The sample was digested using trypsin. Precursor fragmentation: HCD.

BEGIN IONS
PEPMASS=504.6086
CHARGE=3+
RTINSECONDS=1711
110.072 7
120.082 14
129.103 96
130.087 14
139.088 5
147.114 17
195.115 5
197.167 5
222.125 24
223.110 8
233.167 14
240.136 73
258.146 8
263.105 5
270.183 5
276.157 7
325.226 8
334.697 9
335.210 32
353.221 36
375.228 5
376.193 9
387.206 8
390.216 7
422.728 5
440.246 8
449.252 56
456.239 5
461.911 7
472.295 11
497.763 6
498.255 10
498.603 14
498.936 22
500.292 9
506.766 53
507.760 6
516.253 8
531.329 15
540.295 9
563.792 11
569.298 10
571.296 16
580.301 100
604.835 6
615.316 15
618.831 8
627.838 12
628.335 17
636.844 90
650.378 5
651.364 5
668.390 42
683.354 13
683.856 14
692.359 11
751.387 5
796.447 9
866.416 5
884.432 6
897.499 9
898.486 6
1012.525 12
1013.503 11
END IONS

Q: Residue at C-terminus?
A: K = lysine.

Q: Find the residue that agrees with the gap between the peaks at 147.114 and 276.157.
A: With a residue mass of 129.043, glutamate (E) matches the gap of 129.043.

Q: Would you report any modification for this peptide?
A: Modified: yes (cyclisation to pyroglutamate on the N-terminus).

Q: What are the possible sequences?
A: (pyro)-QKLFDTQHRVEK
Probability correct: 0.99

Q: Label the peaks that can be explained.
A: 580.30 -> y9 2+ | 129.10 -> y1-H2O | 636.84 -> y10 2+ | 240.14 -> b2 | 449.25 -> y7 2+ | 506.77 -> y8 2+ | 668.39 -> y5 | 353.22 -> b3 | 335.21 -> b3-H2O | 222.13 -> b2-H2O | 498.94 -> precursor-NH3 3+ | 147.11 -> y1 | 628.34 -> y10-NH3 2+ | 571.30 -> y9-H2O 2+ | 615.32 -> b5 | 531.33 -> y4 | 120.08 -> immonium F | 498.60 -> precursor-H2O 3+ | 683.86 -> b11 2+ isotope | 130.09 -> y1-NH3 | 683.35 -> b11 2+ | 1012.53 -> y8 | 627.84 -> y10-H2O 2+ | 472.30 -> a4 | 498.26 -> y8-NH3 2+ | 569.30 -> b9 2+ | 500.29 -> b4 | 796.45 -> y6 | 897.50 -> y7 | 334.70 -> y5 2+ | 376.19 -> internal-LFD | 325.23 -> a3 | 223.11 -> b2-NH3 | 618.83 -> b10 2+ | 440.25 -> y7-H2O 2+ | 258.15 -> y2-H2O | 387.21 -> y9 3+ | 390.22 -> y6-NH3 2+ | 276.16 -> y2 | 110.07 -> immonium H | 497.76 -> y8-H2O 2+ | 375.23 -> y3 | 263.11 -> internal-FD | 651.36 -> y5-NH3 | 650.38 -> y5-H2O